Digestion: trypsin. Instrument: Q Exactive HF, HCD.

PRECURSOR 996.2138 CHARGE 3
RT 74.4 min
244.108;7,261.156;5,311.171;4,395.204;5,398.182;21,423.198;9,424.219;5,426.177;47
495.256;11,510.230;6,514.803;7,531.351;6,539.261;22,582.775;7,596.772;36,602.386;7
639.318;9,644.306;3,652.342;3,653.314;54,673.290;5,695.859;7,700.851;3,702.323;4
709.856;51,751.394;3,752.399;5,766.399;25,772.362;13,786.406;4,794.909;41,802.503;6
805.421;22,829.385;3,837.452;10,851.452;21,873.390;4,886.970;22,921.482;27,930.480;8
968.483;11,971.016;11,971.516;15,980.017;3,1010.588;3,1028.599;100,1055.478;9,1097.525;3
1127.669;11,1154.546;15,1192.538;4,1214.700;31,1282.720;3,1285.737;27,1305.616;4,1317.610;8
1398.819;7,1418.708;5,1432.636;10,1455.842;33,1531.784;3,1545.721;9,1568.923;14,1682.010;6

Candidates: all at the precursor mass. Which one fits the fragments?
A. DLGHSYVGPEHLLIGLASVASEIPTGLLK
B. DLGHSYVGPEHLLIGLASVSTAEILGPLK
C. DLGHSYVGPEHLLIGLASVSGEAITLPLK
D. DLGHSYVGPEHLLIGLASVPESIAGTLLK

Answer: D
Looking at matched b and y ions, we get 30 for A, 29 for B, 29 for C and 32 for D.

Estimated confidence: 99%
Assigned peaks: 395.204 is a4 | 423.198 is b4 | 510.230 is b5 | 514.803 is y10++ | 531.351 is y5 | 596.772 is b11++ | 602.386 is y6 | 644.306 is b12-H2O++ | 653.314 is b12++ | 673.290 is b6 | 700.851 is b13-H2O++ | 709.856 is b13++ | 766.399 is b14++ | 772.362 is b7 | 794.909 is b15++ | 802.503 is y8 | 829.385 is b8 | 851.452 is b16++ | 886.970 is b17++ | 921.482 is b18-H2O++ | 930.480 is b18++ | 971.016 is b19-H2O++ | 971.516 is b19-H2O++ 13C | 980.017 is b19++ | 1010.588 is y10-H2O | 1028.599 is y10 | 1055.478 is b10 | 1127.669 is y11 | 1192.538 is b11 | 1214.700 is y12 | 1282.720 is y25++ | 1285.737 is y13 | 1305.616 is b12 | 1398.819 is y14 | 1418.708 is b13 | 1455.842 is y15 | 1531.784 is b14 | 1568.923 is y16 | 1682.010 is y17